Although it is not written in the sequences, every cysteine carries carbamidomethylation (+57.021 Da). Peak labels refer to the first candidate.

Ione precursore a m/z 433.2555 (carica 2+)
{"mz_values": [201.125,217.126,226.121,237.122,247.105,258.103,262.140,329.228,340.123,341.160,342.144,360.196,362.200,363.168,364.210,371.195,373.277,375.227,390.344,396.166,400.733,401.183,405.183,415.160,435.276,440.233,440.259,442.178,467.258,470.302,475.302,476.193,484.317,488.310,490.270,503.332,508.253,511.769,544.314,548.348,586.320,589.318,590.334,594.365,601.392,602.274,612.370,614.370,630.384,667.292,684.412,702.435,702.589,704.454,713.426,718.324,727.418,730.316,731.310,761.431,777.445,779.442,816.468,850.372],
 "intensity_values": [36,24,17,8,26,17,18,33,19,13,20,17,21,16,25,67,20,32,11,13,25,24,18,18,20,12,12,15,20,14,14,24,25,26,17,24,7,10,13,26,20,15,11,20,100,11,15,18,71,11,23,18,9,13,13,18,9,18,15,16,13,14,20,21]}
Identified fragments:
- 262.140: y2 +DK
- 375.227: y3 +I
- 488.310: y4 +L
- 601.392: y5 +L
- 702.435: y6 +T
- 470.302: y4-H2O
- 247.105: b2-H2O
- 360.196: b3-H2O
- 237.122: a2
Call: YTLLIDK (prob. 95%)
PTMs: none
Chemical formula: C41H68N8O12
Cleavages seen: 5 of 6
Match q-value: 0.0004
Measured neutral mass: 864.496 Da
Residues whose order the peaks leave open: D6-K7

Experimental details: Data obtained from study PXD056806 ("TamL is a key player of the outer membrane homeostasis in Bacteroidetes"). Source organism: Flavobacterium johnsoniae. Sample conditions: medium: CYE medium. Peptides were produced with trypsin as the protease. The experiment used timsTOF Pro as its mass spectrometer.